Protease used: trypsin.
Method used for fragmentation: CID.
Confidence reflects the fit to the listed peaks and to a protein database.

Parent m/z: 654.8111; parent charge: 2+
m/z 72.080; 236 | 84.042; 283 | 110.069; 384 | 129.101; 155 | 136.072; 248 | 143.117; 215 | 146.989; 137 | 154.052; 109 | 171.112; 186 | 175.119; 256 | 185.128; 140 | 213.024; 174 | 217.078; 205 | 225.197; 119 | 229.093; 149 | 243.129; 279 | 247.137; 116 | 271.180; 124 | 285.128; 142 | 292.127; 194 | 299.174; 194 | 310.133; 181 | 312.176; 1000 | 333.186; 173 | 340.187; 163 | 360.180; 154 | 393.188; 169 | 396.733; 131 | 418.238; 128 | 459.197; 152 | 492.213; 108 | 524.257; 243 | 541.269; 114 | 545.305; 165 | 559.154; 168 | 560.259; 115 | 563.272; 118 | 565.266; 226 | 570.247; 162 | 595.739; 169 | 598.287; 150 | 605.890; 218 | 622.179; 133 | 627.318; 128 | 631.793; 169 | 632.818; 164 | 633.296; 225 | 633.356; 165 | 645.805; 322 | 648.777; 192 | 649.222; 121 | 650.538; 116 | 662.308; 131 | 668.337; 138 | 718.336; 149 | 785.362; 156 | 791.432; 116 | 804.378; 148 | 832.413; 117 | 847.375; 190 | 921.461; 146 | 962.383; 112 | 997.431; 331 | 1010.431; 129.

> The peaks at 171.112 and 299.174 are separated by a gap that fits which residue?
Observed 128.062, residue mass 128.059, matched to glutamine (Q).

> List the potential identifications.
1. GIQYEGHPDHR [very high]

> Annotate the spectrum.
175.119 is y1, 312.176 is y2, 524.257 is y4, 718.336 is y6, 847.375 is y7, 1010.431 is y8, 171.112 is b2, 299.174 is b3, 785.362 is b7, 393.188 is b7^2+, 997.431 is b9, 143.117 is a2, 271.180 is a3, 645.805 is p-H2O^2+, 110.069 is immonium H

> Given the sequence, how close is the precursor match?
The computed m/z is 654.8076; the error is therefore +5.3 ppm.

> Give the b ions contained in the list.
b2, b3, b7 and b9.

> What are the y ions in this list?
y1, y2, y4, y6, y7 and y8.